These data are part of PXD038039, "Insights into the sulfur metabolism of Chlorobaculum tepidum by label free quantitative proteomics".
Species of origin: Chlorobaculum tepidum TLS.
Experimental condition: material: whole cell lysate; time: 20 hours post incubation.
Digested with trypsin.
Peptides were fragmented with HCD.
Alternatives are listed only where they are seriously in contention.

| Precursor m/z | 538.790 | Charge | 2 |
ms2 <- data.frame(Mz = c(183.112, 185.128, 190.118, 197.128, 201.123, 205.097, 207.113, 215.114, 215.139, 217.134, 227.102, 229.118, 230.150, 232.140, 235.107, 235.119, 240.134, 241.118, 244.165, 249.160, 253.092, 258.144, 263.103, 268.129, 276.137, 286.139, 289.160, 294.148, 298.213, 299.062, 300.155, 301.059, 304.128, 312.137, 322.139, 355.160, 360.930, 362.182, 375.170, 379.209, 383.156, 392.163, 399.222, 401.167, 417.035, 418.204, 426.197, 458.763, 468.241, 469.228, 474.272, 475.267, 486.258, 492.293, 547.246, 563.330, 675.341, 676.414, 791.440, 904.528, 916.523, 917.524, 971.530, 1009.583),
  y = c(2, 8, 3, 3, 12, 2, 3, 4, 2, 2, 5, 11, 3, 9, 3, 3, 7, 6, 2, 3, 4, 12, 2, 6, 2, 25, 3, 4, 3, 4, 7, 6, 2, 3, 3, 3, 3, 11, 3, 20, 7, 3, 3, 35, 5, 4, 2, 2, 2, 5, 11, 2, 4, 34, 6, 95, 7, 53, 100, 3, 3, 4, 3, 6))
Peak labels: 232.140: y2; 379.209: y3; 492.293: y4; 563.330: y5; 676.414: y6; 791.440: y7; 904.528: y8; 286.139: b3; 401.167: b4; 215.114: y2-NH3; 362.182: y3-NH3; 475.267: y4-NH3; 268.129: b3-H2O; 383.156: b4-H2O; 258.144: a3; 185.128: internal-IA; 201.123: internal-LD-CO; 205.097: internal-FG; 229.118: internal-LD; 298.213: internal-IAL; 300.155: internal-DIA; 399.222: internal-GLDI
Possible sequences:
* DGLDIALFGR	confident, 99%
Chemical formula: C48H77N13O15 | Calculated monoisotopic mass: 1075.5662 Da | Matched intensity: 75% | Bonds covered: 7 of 9 | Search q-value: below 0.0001 | Residues whose order the peaks leave open: D1-G2, G9-R10